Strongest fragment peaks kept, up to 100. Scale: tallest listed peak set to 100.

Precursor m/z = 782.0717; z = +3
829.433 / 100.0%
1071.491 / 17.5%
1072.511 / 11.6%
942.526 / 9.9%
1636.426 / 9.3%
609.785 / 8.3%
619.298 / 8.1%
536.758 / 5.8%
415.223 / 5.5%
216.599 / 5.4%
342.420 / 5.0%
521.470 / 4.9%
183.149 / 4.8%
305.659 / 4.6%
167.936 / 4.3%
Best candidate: NTAGLDEDALAFALLPLAAAC[Carbamidomethyl]AR
Confidence: tentative
Other possibilities: NATGLDEDALAFALLPLAAAC[Carbamidomethyl]AR, speculative
The fragments do not clearly separate these candidates.
Peak identities under the best match: 619.30 y6, 829.43 y8, 415.22 y8(2+), 942.53 y9, 1071.49 b11

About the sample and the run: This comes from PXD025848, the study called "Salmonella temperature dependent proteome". The sample was taken from Salmonella enterica subsp. enterica serovar Typhimurium str. 14028S. Sample details: strain: 14028s (NCTC 12023); genotype: wild type; material: whole cell lysate; treatment: growth temperature 20 °C; medium: LB medium. The proteins underwent trypsin digestion. The instrument in this experiment was Q Exactive.